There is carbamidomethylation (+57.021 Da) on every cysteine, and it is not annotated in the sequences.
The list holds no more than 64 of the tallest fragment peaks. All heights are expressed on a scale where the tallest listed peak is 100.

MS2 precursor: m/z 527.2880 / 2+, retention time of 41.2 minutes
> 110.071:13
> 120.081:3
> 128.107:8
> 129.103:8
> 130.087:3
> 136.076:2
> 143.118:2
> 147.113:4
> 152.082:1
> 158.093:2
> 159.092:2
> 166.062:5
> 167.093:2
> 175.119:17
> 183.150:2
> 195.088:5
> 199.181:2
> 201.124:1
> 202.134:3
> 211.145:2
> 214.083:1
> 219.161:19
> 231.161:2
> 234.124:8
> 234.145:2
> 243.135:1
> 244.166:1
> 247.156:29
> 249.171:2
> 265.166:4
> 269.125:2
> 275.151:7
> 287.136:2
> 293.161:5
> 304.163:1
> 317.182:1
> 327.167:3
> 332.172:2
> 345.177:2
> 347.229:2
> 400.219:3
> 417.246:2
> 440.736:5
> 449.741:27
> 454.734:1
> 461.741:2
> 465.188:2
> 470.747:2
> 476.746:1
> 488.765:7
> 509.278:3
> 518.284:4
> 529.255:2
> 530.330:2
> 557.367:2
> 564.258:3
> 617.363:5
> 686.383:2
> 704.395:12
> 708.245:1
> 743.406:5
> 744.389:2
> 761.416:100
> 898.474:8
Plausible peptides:
- [Acetyl]-LHGSSILER [99%]
Mass error: -0.0 ppm
Bonds covered: 8 of 8
Neutral mass: 1052.561 Da
Order taken from the database: none
Assignments: {"175.119": "y1 +R", "304.163": "y2 +E", "417.246": "y3 +L", "530.330": "y4 +I", "617.363": "y5 +S", "704.395": "y6 +S", "761.416": "y7 +G", "898.474": "y8 +H", "449.741": "y8 2+", "293.161": "b2 +[Acetyl]-LH", "158.093": "y1-NH3", "287.136": "y2-NH3", "400.219": "y3-NH3", "686.383": "y6-H2O", "743.406": "y7-H2O", "744.389": "y7-NH3", "440.736": "y8-H2O 2+", "275.151": "b2-H2O", "332.172": "b3-H2O", "128.107": "a1", "265.166": "a2", "518.284": "prec-H2O 2+", "167.093": "int(HG-CO)", "195.088": "int(HG)", "201.124": "int(SI)", "243.135": "int(LE)", "345.177": "int(GSSI)", "110.071": "immonium H"}

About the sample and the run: The sample is from Homo sapiens. Recorded for this sample: clinical group: histologically normal; time: adult; material: retina; extract: SDS-PAGE gel protein fractionation; method: gel fractionation, LTQ Orbitrap Elite; fraction: 07. Digestion protease: trypsin. Fragmentation = HCD.